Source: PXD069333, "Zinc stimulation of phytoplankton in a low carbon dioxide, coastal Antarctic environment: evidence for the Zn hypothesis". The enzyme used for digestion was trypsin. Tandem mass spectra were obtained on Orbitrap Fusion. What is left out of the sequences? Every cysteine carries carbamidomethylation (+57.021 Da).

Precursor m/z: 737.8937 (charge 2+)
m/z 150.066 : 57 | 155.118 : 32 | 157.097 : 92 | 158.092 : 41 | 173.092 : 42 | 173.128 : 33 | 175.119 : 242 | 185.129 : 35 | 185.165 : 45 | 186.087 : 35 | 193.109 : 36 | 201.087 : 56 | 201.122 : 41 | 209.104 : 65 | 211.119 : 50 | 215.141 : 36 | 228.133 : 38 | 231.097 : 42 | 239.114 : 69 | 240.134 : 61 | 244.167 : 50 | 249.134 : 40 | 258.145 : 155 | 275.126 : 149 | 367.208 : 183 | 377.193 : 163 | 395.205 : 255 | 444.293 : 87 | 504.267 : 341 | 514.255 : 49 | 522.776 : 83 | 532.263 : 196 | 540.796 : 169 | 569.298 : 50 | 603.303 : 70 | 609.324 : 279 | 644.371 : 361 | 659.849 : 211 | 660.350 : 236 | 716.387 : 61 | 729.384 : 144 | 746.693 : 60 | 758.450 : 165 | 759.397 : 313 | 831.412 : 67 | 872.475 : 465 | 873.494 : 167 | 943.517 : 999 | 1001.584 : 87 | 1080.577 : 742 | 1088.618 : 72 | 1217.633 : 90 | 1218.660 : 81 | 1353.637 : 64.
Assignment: GVTHHAIDAEVLGR (0.99)
Elemental formula: C63H103N21O20 | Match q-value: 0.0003 | Observed mass: 1473.773 Da | Residues whose order the peaks leave open: G1-V2, A9-E10, V11-G13
Peak identities: b_2 = 157.10 | y_1-NH3 = 158.09 | internal AE-CO = 173.09 | internal VT-CO = 173.13 | y_1 = 175.12 | internal AI = 185.13 | internal AE = 201.09 | internal VT = 201.12 | internal HA = 209.10 | internal TH-CO = 211.12 | internal TH = 239.11 | b_3-H2O = 240.13 | b_3 = 258.15 | internal HH = 275.13 | a_4 = 367.21 | b_4-H2O = 377.19 | b_4 = 395.21 | y_4 = 444.29 | a_5 = 504.27 | b_5-H2O = 514.26 | b_5 = 532.26 | y_10^2+ = 540.80 | b_6 = 603.30 | y_11^2+ = 609.32 | y_6 = 644.37 | y_12^2+ = 659.85 | y_12^2+ isotope = 660.35 | b_7 = 716.39 | p-NH3^2+ = 729.38 | y_7 = 759.40 | b_8 = 831.41 | y_8 = 872.48 | y_9 = 943.52 | y_10 = 1080.58 | y_11 = 1217.63